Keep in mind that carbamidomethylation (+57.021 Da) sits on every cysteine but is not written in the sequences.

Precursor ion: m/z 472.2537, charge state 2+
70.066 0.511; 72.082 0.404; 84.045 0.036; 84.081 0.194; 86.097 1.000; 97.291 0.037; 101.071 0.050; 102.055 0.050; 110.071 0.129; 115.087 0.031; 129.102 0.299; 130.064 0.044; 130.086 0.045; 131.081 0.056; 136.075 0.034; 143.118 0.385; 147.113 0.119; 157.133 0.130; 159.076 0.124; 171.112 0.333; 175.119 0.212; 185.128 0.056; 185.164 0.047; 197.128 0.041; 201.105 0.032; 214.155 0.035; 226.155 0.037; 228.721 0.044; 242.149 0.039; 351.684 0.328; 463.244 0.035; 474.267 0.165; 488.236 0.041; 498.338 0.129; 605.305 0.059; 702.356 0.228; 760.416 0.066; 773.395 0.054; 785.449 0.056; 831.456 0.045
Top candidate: AVAPMVAER
P(correct): 0.99
Modifications: none | Formula: C40H70N12O12S | Monoisotopic mass: 942.4957 Da | Error: -3.0 ppm | Share of listed intensity explained: 50% | Bonds covered: 5 of 8 | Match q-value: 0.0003 | Residues whose order the peaks leave open: A1-V2, V6-E8
Ion assignments: 70.066 (immonium P), 72.082 (immonium V), 143.118 (a2), 171.112 (b2), 351.684 (y6^2+), 702.356 (y6), 175.119 (y1), 474.267 (y4), 605.305 (y5), 773.395 (y7), 102.055 (immonium E), 242.149 (b3), 84.045 (immonium E-18), 214.155 (a3), 463.244 (parent-18^2+)

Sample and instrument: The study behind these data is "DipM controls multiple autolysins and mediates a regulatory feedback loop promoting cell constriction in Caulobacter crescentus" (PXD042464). Source species: Caulobacter vibrioides. The digestion used trypsin. The spectra come from Q Exactive Plus, and fragmentation was by HCD.